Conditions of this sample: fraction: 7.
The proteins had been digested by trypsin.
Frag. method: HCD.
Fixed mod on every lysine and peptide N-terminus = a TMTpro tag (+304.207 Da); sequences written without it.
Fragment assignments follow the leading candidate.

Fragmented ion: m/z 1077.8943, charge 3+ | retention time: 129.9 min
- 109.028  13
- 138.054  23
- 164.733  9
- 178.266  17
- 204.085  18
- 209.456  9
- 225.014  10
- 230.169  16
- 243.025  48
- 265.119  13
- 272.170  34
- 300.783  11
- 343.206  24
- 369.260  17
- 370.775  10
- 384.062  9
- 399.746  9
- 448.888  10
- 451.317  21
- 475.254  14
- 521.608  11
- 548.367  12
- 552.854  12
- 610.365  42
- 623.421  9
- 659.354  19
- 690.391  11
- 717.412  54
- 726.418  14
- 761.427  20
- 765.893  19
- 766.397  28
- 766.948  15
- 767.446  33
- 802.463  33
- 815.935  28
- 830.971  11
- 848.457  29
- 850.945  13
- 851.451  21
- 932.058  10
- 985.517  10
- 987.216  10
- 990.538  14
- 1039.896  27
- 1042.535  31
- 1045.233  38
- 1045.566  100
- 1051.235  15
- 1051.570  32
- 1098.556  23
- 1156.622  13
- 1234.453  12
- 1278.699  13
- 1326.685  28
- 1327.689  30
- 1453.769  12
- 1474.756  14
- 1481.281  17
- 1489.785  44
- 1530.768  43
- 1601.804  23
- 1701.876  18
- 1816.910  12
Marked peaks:
272.170 y2 +PR
343.206 y3 +A
690.391 y6 +SFL
761.427 y7 +A
848.457 y8 +S
985.517 y9 +H
1042.535 y10 +G
1326.685 y13 +GNL
1530.768 y15 +GF
765.893 y15^2+
1601.804 y16 +A
850.945 y17^2+ +V
369.260 b1^2+ +K
659.354 b6^2+
766.397 b8^2+ +VD
815.935 b9^2+ +V
851.451 b10^2+ +A
552.854 b5-98^2+
610.365 b6-98^2+
717.412 b8-98^2+
766.948 b9-98^2+
802.463 b10-98^2+
830.971 b11-98^2+
1045.233 precursor-98^3+
1045.566 precursor-98^3+ M+1
1327.689 y13 M+1
Putative IDs:
#1 KGS(ph)LQDVDVAGFGNLGHSASFLAPR	90%
PTMs: phosphorylation on S3
Elemental formula: C128[13C]14H226N35[15N]4O44P
Calculated mass: 3230.6735 Da
Precursor neutral mass: 3230.661 Da
Residues the ladder does not order: G2-D6, V7-D8, G11-F12, G13-L15, S20-L22, P24-R25